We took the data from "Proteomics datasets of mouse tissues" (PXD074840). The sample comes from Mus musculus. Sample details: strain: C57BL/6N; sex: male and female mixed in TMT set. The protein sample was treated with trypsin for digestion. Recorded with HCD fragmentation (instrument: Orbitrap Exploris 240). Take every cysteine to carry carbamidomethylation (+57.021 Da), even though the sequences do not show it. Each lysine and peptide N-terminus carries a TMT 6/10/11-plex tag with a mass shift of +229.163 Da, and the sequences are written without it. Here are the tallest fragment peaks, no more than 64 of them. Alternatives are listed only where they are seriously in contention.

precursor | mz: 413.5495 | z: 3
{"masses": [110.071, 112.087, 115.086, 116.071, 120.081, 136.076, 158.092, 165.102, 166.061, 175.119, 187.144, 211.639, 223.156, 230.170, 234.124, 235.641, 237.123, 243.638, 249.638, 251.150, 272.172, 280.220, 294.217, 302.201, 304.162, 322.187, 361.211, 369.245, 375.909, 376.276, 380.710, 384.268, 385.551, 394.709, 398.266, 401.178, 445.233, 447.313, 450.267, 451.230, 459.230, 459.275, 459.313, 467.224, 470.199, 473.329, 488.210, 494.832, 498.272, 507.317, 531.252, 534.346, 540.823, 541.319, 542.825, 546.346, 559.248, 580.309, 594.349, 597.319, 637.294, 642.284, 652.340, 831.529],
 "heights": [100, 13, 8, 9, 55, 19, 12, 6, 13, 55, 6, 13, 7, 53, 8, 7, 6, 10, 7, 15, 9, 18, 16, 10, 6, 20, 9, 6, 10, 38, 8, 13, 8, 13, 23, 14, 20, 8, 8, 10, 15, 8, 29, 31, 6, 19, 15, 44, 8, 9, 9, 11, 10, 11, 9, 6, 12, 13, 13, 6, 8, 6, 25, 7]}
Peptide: RESGEEFR - 98%
Mods: only the fixed ones
Molecular formula: C49[13C]4H84N15[15N]O18
Monoisotopic mass: 1237.6254 Da
Share of listed intensity explained: 25%
Species: Mus musculus
Measured neutral mass: 1237.627 Da
Residues whose order the peaks leave open: R1-S3, G4-E5
Fragment assignments:
mz,ion
112.087,Imm-R-NH3
120.081,Imm-F
158.092,y1-NH3
175.119,y1
230.170,tag ion
322.187,y2
394.709,b5^2
451.230,y3
459.230,b6^2
637.294,y5